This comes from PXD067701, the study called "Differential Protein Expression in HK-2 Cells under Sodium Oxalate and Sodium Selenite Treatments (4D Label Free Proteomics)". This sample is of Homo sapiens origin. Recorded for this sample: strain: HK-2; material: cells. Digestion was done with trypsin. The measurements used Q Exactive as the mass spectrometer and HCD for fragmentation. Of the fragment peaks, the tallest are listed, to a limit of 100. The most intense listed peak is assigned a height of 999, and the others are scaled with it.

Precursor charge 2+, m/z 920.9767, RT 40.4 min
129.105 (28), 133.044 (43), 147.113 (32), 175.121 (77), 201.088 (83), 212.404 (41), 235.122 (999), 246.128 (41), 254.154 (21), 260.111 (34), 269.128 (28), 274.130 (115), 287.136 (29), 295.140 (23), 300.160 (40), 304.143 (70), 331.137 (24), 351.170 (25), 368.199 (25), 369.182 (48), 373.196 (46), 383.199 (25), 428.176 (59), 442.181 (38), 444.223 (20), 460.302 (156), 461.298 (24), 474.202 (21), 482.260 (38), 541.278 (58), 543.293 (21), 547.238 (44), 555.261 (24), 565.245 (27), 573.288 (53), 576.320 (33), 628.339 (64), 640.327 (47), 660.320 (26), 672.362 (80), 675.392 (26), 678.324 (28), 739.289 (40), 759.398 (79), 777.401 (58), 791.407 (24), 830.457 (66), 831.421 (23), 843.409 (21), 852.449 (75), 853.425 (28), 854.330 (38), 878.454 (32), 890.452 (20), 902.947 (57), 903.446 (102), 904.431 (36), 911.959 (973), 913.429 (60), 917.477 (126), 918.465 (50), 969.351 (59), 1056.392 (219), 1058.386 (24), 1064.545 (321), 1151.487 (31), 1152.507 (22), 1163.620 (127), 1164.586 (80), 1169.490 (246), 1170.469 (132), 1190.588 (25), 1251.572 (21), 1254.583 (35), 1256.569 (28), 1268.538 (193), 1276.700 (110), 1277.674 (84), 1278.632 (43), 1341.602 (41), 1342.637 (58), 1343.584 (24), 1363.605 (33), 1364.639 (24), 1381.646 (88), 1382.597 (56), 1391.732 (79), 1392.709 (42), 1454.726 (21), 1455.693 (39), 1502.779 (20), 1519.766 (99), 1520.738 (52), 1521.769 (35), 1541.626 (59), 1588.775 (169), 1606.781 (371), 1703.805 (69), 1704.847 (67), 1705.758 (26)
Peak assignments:
175.12 → y1
672.36 → y6
759.40 → y7
830.46 → y8
917.48 → y9
1064.55 → y10
1163.62 → y11
1276.70 → y12
1391.73 → y13
1519.77 → y14
1606.78 → y15
852.45 → y16(2+)
235.12 → b2
565.25 → b5
678.32 → b6
777.40 → b7
1381.65 → b13
1502.78 → y14-NH3
1588.78 → y15-H2O
304.14 → b3-H2O
547.24 → b5-H2O
660.32 → b6-H2O
1363.61 → b13-H2O
1364.64 → b13-NH3
911.96 → prec-H2O(2+)
Best hit: HPSQDLVFSASPDATIR (prob. 99%)
PTMs: none
Calculated mass: 1839.9115 Da
Precursor error: +14.8 ppm
Explained intensity: 52%
Protein's organism: Homo sapiens
Observed mass: 1839.939 Da
Order not fixed by the main ion series: P12-D13, A14-I16